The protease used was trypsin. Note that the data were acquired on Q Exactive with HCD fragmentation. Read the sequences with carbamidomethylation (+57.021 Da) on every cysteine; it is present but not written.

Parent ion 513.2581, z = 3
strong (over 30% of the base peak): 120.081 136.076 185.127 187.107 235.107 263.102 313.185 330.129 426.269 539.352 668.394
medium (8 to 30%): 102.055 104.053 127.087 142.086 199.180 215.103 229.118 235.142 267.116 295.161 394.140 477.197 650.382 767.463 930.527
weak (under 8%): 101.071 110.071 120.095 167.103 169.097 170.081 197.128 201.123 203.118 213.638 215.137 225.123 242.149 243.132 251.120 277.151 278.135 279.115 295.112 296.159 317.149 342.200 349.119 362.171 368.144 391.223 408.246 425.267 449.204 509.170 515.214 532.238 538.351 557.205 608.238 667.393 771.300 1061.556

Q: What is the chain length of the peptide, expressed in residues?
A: 12 residues.

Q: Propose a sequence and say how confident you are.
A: DVDFMYVELIQR[Label:13C(6)15N(4)]
Chance of being right: 0.99
Close rivals: none

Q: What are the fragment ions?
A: imm(Q) 101.071; imm(E) 102.055; imm(M) 104.053; imm(F) 120.081; imm(Y) 136.076; y_1 185.127; a_2 187.107; int VE-CO 201.123; y_3²⁺ 213.638; b_2 215.103; int EL-CO 215.137; int EL-H2O 225.123; int VE 229.118; int DF-CO 235.107; int IQ 242.149; int EL 243.132; int FM-CO 251.120; int DF 263.102; int MY-CO 267.116; int FM 279.115; int MY 295.112; y_2-NH3 296.159; y_2 313.185; b_3 330.129; int VEL 342.200; int VDF 362.171; int DFM 394.140; y_3 426.269; a_4 449.204; b_4 477.197; y_4 539.352; int DFMY 557.205; b_5 608.238; y_5-H2O 650.382; y_5 668.394; y_6 767.463; b_6 771.300; y_7 930.527

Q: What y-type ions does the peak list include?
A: y1, y2, y3, y4, y5, y6 and y7.

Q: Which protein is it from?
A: DNA-dependent protein kinase catalytic subunit (PRKDC, P78527), residues 380 to 391.

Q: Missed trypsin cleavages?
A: The peptide contains none.

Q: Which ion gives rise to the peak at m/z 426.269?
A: That's y_3 at m/z 426.269, in other words the last 3 residues (IQR), charge 1+.